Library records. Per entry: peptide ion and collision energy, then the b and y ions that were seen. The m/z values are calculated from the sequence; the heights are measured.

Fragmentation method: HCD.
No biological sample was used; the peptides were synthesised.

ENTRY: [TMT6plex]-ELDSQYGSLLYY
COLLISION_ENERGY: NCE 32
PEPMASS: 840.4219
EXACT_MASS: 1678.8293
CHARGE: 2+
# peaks
(182.081 3.0) (y1),
(345.145 24.0) (y2),
(359.213 2.0) (b1),
(472.297 3.0) (b2),
(587.324 20.0) (b3),
(674.356 8.0) (b4),
(802.414 100.0) (b5),
(965.478 20.0) (b6),
(1022.499 19.0) (b7),
(1109.531 66.0) (b8),
(1222.615 54.0) (b9),
(1335.699 30.0) (b10)
END

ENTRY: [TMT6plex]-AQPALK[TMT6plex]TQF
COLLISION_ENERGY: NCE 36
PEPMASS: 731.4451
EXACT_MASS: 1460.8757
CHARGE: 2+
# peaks
(301.207 42.0) (b1),
(429.266 65.0) (b2),
(534.352 15.0) (b6(2+)),
(584.876 13.0) (b7(2+)),
(597.356 16.0) (b4),
(648.906 18.0) (b8(2+)),
(710.440 17.0) (b5),
(752.450 21.0) (y4),
(865.534 14.0) (y5),
(936.572 10.0) (y6),
(1033.624 100.0) (y7),
(1161.683 16.0) (y8)
END

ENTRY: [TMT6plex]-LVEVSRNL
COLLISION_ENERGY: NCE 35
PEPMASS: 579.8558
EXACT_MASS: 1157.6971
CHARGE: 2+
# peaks
(132.102 7.0) (y1),
(246.145 13.0) (y2),
(343.254 56.0) (b1),
(402.246 7.0) (y3),
(442.323 31.0) (b2),
(457.287 69.0) (b6(2+)),
(489.278 6.0) (y4),
(514.309 36.0) (b7(2+)),
(571.365 100.0) (b3),
(588.346 33.0) (y5),
(670.434 46.0) (b4),
(717.389 25.0) (y6),
(757.466 23.0) (b5),
(816.457 56.0) (y7)
END